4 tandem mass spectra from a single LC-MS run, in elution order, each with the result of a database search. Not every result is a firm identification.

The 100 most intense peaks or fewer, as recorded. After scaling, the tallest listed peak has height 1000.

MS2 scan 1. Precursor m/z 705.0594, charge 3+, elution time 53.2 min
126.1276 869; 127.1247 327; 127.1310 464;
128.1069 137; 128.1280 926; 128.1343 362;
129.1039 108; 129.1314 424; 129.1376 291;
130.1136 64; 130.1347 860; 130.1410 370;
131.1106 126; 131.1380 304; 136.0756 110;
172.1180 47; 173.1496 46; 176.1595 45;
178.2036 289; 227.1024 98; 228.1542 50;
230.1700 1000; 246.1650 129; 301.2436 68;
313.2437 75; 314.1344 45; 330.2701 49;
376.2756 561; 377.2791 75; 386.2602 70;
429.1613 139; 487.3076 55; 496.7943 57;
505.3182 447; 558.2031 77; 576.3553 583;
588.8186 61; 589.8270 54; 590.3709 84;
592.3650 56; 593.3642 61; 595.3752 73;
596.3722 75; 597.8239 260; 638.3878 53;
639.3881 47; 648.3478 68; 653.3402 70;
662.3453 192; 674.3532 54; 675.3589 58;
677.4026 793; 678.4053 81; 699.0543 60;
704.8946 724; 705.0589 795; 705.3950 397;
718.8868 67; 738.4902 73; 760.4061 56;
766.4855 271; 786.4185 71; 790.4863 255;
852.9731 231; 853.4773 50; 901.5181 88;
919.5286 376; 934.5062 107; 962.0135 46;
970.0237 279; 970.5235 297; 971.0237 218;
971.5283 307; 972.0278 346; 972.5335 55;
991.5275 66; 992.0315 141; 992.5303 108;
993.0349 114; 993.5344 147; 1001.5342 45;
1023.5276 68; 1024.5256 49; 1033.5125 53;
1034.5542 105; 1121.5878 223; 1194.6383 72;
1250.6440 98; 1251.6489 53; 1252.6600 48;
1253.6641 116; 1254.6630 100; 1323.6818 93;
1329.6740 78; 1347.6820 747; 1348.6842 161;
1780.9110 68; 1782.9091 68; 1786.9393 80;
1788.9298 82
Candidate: unknown

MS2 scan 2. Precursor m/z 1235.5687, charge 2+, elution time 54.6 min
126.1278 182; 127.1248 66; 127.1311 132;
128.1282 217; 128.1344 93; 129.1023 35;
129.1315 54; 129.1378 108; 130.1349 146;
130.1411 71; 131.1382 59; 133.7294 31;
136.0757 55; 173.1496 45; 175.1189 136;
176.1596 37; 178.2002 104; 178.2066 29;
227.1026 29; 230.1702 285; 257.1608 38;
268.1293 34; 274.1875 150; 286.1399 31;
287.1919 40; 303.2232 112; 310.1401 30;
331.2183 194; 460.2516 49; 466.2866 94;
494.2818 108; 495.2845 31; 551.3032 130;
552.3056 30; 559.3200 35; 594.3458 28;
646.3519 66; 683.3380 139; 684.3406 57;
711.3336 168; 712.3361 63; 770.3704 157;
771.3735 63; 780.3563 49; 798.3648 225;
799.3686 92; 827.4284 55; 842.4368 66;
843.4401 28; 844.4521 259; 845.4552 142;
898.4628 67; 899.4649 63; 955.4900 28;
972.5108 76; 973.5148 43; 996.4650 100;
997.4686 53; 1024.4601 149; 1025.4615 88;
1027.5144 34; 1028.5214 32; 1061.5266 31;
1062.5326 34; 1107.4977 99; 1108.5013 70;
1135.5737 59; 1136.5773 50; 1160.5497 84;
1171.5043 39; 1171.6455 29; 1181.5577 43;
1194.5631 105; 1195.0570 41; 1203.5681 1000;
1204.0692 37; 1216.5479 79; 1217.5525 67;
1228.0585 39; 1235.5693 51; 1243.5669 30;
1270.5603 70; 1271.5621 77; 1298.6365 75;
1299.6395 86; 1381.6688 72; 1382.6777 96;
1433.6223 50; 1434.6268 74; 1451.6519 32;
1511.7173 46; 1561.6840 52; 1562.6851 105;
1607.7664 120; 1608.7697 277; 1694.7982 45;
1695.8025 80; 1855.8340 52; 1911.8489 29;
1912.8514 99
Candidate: [TMT6plex]-TYGC[Carbamidomethyl]SPEM[Oxidation]YYQPTSVGEVR selected as M+1 0.99
Share of listed intensity explained: 72%; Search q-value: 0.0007; Order not shown by the fragments: P6-E7, P12-T13, G16-E17
Matched peaks: tag reporter (126.1278) | tag reporter (127.1248) | tag reporter (127.1311) | tag reporter (128.1282) | tag reporter (128.1344) | tag reporter (129.1315) | tag reporter (129.1378) | tag reporter (130.1349) | tag reporter (130.1411) | tag reporter (131.1382) | immonium Y (136.0757) | y1+ (175.1189) | intact tag (230.1702) | y2-NH3+ (257.1608) | int. PTS-H2O (268.1293) | y2+ (274.1875) | int. PTS (286.1399) | a1+ (303.2232) | b1+ (331.2183) | y4+ (460.2516) | a2+ (466.2866) | b2+ (494.2818) | b2+ isotope (495.2845) | b3+ (551.3032) | b3+ isotope (552.3056) | y5+ (559.3200) | y6+ (646.3519) | a4+ (683.3380) | a4+ isotope (684.3406) | b4+ (711.3336) | b4+ isotope (712.3361) | a5+ (770.3704) | a5+ isotope (771.3735) | b5-H2O+ (780.3563) | b5+ (798.3648) | b5+ isotope (799.3686) | y8-NH3+ (827.4284) | y8+ (844.4521) | y8+ isotope (845.4552) | y9-NH3+ (955.4900) | y9+ (972.5108) | y9+ isotope (973.5148) | a7+ (996.4650) | a7+ isotope (997.4686) | b7+ (1024.4601) | b7+ isotope (1025.4615) | b8-CH4SO+ (1107.4977) | b8-CH4SO+ isotope (1108.5013) | y10+ (1135.5737) | y10+ isotope (1136.5773) | b8+ (1171.5043) | b9-CH4SO+ (1270.5603) | b9-CH4SO+ isotope (1271.5621) | y11+ (1298.6365) | y11+ isotope (1299.6395) | y12-CH4SO+ (1381.6688) | y12-CH4SO+ isotope (1382.6777) | b10-CH4SO+ (1433.6223) | b10-CH4SO+ isotope (1434.6268) | b11-CH4SO+ (1561.6840) | b11-CH4SO+ isotope (1562.6851) | y14-CH4SO+ (1607.7664) | y14-CH4SO+ isotope (1608.7697) | y15-CH4SO+ (1694.7982) | y15-CH4SO+ isotope (1695.8025) | y17-CH4SO+ (1911.8489) | y17-CH4SO+ isotope (1912.8514)

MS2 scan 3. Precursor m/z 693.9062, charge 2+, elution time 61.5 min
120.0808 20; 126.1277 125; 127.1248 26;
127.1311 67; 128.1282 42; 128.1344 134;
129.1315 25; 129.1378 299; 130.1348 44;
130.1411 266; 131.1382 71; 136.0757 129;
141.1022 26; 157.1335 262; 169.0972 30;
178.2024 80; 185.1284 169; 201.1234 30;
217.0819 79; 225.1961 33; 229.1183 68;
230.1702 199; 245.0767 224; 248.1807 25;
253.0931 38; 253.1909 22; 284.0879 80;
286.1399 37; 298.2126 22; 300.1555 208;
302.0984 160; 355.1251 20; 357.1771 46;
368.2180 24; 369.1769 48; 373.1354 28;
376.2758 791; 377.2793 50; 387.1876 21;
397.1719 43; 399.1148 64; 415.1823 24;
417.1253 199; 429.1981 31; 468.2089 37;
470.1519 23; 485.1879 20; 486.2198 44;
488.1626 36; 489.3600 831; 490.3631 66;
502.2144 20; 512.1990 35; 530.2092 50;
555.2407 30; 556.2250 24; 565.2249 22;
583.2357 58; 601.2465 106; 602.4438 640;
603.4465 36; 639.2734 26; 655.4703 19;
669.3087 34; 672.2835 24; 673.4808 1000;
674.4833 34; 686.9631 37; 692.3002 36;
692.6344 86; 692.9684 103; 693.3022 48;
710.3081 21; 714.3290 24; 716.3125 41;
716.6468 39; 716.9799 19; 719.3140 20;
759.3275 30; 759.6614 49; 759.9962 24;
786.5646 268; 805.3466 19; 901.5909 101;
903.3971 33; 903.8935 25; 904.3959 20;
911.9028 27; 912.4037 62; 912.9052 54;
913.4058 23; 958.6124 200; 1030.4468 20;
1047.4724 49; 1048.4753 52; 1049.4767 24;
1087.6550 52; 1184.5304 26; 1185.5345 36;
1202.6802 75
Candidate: ALDEGDIALLK[TMT6plex] 0.99
Precursor error: +0.7 ppm; Share of listed intensity explained: 78%; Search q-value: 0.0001; Order not shown by the fragments: A1-L2
Matched peaks: tag reporter (126.1277) | tag reporter (127.1248) | tag reporter (127.1311) | tag reporter (128.1282) | tag reporter (128.1344) | tag reporter (129.1315) | tag reporter (129.1378) | tag reporter (130.1348) | tag reporter (130.1411) | tag reporter (131.1382) | a2+ (157.1335) | b2+ (185.1284) | int. LD-CO (201.1234) | int. DE-CO (217.0819) | int. LD (229.1183) | intact tag (230.1702) | int. DE (245.0767) | int. DEG-H2O (284.0879) | int. GDI (286.1399) | int. IAL (298.2126) | b3+ (300.1555) | int. DEG (302.0984) | int. GDIA (357.1771) | y1+ (376.2758) | y1+ isotope (377.2793) | int. LDEG (415.1823) | int. DEGD (417.1253) | b4+ (429.1981) | b5-H2O+ (468.2089) | b5+ (486.2198) | y2+ (489.3600) | y2+ isotope (490.3631) | b6-H2O+ (583.2357) | b6+ (601.2465) | y3+ (602.4438) | y3+ isotope (603.4465) | y4-H2O+ (655.4703) | y4+ (673.4808) | y4+ isotope (674.4833) | b7+ (714.3290) | y5+ (786.5646) | y6+ (901.5909) | y7+ (958.6124) | y8+ (1087.6550) | y9+ (1202.6802)

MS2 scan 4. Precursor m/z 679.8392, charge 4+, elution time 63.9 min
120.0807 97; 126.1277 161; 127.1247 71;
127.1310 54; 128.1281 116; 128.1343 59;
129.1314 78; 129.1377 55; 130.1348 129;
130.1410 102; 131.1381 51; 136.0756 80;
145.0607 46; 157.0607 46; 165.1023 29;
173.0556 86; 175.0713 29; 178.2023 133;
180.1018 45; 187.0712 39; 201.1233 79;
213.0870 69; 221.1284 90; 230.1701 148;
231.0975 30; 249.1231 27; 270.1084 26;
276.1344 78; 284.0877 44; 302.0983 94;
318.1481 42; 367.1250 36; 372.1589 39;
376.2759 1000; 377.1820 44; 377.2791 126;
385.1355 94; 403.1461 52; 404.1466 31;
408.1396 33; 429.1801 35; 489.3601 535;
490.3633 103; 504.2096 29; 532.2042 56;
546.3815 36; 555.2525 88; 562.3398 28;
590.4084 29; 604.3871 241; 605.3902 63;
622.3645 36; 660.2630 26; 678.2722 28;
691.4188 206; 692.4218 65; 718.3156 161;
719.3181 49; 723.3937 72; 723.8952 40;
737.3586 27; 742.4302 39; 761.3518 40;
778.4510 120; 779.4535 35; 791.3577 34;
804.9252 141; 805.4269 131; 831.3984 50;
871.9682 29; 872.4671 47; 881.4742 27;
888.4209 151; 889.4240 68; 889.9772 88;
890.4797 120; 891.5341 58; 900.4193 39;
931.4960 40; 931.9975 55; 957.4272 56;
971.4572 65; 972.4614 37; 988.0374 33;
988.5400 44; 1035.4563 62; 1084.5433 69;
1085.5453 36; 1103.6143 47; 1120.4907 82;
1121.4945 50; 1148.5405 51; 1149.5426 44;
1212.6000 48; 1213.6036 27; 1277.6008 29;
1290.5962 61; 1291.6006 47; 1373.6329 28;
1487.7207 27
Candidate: DGETFQLM[Oxidation]GLYGREPDLSSDIK[TMT6plex] 0.99
Precursor error: +0.5 ppm; Share of listed intensity explained: 70%; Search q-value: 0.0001; Order not shown by the fragments: D1-G2, F5-L7, G9-L10, G12-E14, P15-D16
Matched peaks: immonium F (120.0807) | tag reporter (126.1277) | tag reporter (127.1247) | tag reporter (127.1310) | tag reporter (128.1281) | tag reporter (128.1343) | tag reporter (129.1314) | tag reporter (129.1377) | tag reporter (130.1348) | tag reporter (130.1410) | tag reporter (131.1381) | immonium Y (136.0756) | a2+ (145.0607) | int. SS-H2O (157.0607) | b2+ (173.0556) | int. SS (175.0713) | int. GE (187.0712) | int. LS (201.1233) | int. PD (213.0870) | int. TF-CO (221.1284) | intact tag (230.1701) | int. ET (231.0975) | int. TF (249.1231) | int. FQ (276.1344) | b3-H2O+ (284.0877) | b3+ (302.0983) | int. LM[Oxidation]G (318.1481) | y1+ (376.2759) | int. TFQ (377.1820) | y1+ isotope (377.2791) | b4-H2O+ (385.1355) | b4+ (403.1461) | b4+ isotope (404.1466) | y2+ (489.3601) | y2+ isotope (490.3633) | b5-H2O+ (532.2042) | y3+ (604.3871) | y3+ isotope (605.3902) | b6-H2O+ (660.2630) | y4+ (691.4188) | y4+ isotope (692.4218) | y11++ (723.3937) | y11++ isotope (723.8952) | y5+ (778.4510) | y5+ isotope (779.4535) | b7+ (791.3577) | y12++ (804.9252) | y12++ isotope (805.4269) | y14++ (889.9772) | y14++ isotope (890.4797) | y6+ (891.5341) | y8+ (1103.6143)

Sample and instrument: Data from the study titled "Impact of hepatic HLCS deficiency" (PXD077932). organism=Mus musculus. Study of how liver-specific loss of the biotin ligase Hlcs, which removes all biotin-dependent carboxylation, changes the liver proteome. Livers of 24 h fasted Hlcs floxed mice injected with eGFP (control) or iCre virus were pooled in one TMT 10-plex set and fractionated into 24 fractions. Sample details: run type: fraction series; material: liver; genotype: Hlcs floxed; time: 24 h fasted; tmt mix: eGFP-injected control and iCre-injected Hlcs liver knockout; fraction: 19. Digestion enzyme: trypsin. Instrument = Orbitrap Fusion Lumos; fragmentation = HCD.